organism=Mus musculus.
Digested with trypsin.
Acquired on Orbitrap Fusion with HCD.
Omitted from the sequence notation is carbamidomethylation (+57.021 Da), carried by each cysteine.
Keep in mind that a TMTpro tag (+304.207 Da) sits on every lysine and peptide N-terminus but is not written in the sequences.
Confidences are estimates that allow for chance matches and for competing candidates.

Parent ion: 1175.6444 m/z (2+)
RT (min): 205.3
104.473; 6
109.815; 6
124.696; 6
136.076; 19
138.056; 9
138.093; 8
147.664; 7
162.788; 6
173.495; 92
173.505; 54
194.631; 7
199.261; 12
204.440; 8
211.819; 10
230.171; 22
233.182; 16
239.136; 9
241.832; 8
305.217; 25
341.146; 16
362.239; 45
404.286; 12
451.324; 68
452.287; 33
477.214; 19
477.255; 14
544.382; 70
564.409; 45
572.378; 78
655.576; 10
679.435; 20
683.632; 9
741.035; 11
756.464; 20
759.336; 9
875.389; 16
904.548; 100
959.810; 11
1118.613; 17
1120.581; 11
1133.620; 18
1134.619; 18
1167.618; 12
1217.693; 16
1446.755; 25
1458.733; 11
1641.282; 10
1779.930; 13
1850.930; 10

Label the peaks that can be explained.
451.324 y1 | 564.409 y2 | 679.435 y3 | 904.548 y5 | 1133.620 y7 | 362.239 b1 | 572.378 b3 | 756.464 b5 | 1217.693 b10 | 1446.755 b12 | 544.382 a3 | 341.146 int DPQ | 305.217 cleaved tag | 1134.619 y7 isotope

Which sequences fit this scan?
- GPLPSGFSAVNDPQDIK (90%)

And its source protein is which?
Multivesicular body subunit 12A (Mvb12a, Q78HU3), residues 78 to 94.

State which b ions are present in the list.
b1, b3, b5, b10 and b12.

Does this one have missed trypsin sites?
None present.

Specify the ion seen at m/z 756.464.
m/z 756.464 is due to b5, that is, the first 5 residues (GPLPS), charge 1+.